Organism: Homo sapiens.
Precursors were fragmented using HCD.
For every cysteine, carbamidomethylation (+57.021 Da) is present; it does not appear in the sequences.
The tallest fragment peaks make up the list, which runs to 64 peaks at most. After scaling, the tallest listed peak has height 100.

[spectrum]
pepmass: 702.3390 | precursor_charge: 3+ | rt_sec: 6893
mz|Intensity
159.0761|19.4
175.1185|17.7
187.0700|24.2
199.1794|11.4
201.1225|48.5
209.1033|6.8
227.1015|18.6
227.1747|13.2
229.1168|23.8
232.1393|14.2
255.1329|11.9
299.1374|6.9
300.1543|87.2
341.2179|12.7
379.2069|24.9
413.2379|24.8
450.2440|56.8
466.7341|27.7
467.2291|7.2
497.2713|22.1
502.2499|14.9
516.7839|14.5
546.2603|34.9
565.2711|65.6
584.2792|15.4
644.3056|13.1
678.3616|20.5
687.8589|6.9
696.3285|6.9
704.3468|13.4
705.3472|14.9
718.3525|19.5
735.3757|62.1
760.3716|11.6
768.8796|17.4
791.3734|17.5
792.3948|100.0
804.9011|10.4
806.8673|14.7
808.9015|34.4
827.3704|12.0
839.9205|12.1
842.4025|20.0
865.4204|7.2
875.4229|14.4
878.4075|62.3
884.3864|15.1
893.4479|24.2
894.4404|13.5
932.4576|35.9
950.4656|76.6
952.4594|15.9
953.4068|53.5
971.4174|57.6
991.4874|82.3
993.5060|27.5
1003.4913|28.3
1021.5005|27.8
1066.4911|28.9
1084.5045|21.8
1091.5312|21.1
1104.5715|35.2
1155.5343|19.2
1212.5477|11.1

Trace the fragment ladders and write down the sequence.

The 3+ precursor ion, m/z 702.3390, has neutral mass 2103.995 Da.

Here is the y series, read from the C-terminus and starting from water plus a proton (19.018):
y1 175.1185: +156.1007 = R
y2 232.1393: +57.0208 = G
y3 379.2069: +147.0676 = F
y4 450.2440: +71.0371 = A
y5 565.2711: +115.0271 = D
y7 735.3757: +170.1046 = a gap that fits A + V, or G + L/I (order open)
y8 792.3948: +57.0191 = G
y9 893.4479: +101.0531 = T
y10 950.4656: +57.0177 = G
y11 1021.5005: +71.0349 = A
From the last y ion to the whole peptide (MH+): 1083.50 = an unresolved gap

Take a proton (1.007) as the start and read the b series from the N-terminus:
b2 229.1168: +228.1095 = a gap that fits D + L/I, or E + V, or M + P (order open)
b3 300.1543: +71.0375 = A
b5 584.2792: +284.1249 = a gap that fits F + H (order open)
b7 827.3704: +243.0912 = a gap that fits D + Q, or E + N, or G + W (order open)
b8 884.3864: +57.0160 = G
b9 971.4174: +87.0310 = S
b10 1084.5045: +113.0871 = L/I
b11 1155.5343: +71.0298 = A
b12 1212.5477: +57.0134 = G

These steps get as far as <gap 228.1095>A<gap 284.1249><gap 243.0912>GSLAGTG<gap 170.1046>DAFGR, leaving the gaps open. L = Leu or Ile.

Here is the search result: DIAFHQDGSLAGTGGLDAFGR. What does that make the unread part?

228.1095 Da is DI, whose residues add up to 228.111.
284.1249 Da is FH, whose residues add up to 284.127.
243.0912 Da is QD, whose residues add up to 243.086.
170.1046 Da is GL, whose residues add up to 170.106.
The whole peptide comes to 2103.997 Da, against 2103.995 measured.

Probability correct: 0.99
Ions assigned:
ion	m/z
y1	175.12
y2	232.14
y3	379.21
y4	450.24
y5	565.27
y7	735.38
y8	792.39
y9	893.45
y10	950.47
y11	1021.50
b2	229.12
b3	300.15
b5	584.28
b7	827.37
b8	884.39
b9	971.42
b10	1084.50
b11	1155.53
b12	1212.55
y7-NH3	718.35
y10-H2O	932.46
y10-H2O++	466.73
y11-H2O	1003.49
y11-H2O++	502.25
b9-H2O	953.41
b10-H2O	1066.49
a2	201.12
precursor-H2O+++	696.33
int GT	159.08
int DA	187.07